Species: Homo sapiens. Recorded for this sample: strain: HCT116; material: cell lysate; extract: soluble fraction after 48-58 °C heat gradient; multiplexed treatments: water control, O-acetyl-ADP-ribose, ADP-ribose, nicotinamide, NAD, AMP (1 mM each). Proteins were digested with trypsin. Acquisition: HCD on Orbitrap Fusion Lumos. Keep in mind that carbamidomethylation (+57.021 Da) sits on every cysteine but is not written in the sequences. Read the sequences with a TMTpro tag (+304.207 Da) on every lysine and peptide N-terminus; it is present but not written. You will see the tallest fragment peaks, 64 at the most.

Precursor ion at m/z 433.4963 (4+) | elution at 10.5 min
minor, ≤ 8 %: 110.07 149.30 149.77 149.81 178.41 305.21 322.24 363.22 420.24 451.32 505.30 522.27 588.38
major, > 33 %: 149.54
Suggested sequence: CGSLGNIHHK - 90%
Molecular formula: C62[13C]14H125N19[15N]4O20S
Monoisotopic mass: 1729.9543 Da
Explained intensity: 7%
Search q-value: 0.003
Protein: Microtubule-associated protein tau (MAPT, P10636)
Species: Homo sapiens
Precursor neutral mass: 1729.956 Da
Fragment ions:
- H immonium, 110.07
- intact tag, 305.21
- y3^2, 363.22
- y1, 451.32
- y6^2, 505.30
- b2, 522.27
- y2, 588.38